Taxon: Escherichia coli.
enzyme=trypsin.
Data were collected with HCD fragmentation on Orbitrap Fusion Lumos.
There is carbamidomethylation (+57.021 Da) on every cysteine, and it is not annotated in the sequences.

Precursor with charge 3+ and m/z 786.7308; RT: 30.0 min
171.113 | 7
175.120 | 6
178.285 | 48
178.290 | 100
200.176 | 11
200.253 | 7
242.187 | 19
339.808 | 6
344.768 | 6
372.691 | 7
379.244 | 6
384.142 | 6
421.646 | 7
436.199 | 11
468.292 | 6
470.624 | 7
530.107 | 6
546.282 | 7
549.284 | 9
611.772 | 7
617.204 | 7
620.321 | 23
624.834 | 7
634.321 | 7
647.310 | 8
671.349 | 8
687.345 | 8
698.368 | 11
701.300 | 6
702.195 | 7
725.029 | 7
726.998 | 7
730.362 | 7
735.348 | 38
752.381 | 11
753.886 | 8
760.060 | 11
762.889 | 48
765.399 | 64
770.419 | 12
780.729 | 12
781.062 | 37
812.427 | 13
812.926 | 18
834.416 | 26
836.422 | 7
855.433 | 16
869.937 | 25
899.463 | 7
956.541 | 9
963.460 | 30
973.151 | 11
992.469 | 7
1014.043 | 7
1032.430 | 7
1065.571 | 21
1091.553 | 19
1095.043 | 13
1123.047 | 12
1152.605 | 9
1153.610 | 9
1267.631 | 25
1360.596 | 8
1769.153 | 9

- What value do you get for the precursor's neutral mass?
  2357.171 Da [(m/z − 1.00728) × 3].

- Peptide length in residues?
  Peptide length = 22 residues.

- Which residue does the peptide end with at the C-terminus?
  Arginine, symbol R.

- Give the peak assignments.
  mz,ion
175.120,y1 +R
436.199,y3 +M(ox)N
549.284,y4 +I
620.321,y5 +A
735.348,y6 +D
834.416,y7 +V
963.460,y8 +E
1091.553,y9 +K
546.282,y9^2+
647.310,y11^2+ +SD
752.381,y13^2+ +PI
836.422,y15^2+ +PA
1123.047,y21^2+
171.113,b2 +IG
687.345,b7
855.433,b9 +PA
1065.571,b11 +PI
1152.605,b12 +S
1267.631,b13 +D
634.321,b13^2+
698.368,b14^2+ +K
762.889,b15^2+ +E
812.427,b16^2+ +V
869.937,b17^2+ +D
671.349,y6-CH4SO
770.419,y7-CH4SO
899.463,y8-CH4SO
753.886,b15-H2O^2+
765.399,prec-CH4SO^3+
780.729,prec-H2O^3+
781.062,prec-NH3^3+
812.926,b16^2+ M+1
1153.610,b12 M+1

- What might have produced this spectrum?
  IGGTSDRPAPISDKEVDAIM(ox)NR
Assignment confidence: 99%

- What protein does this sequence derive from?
  Transcription termination/antitermination protein NusG (nusG, P0AFG1), residues 93 to 114.

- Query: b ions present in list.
  b2, b7, b9, b11, b12, b13, b14, b15, b16 and b17.

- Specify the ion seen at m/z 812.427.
  The peak at m/z 812.427 comes from b16^2+, that is, the first 16 residues (IGGTSDRPAPISDKEV), charge 2+.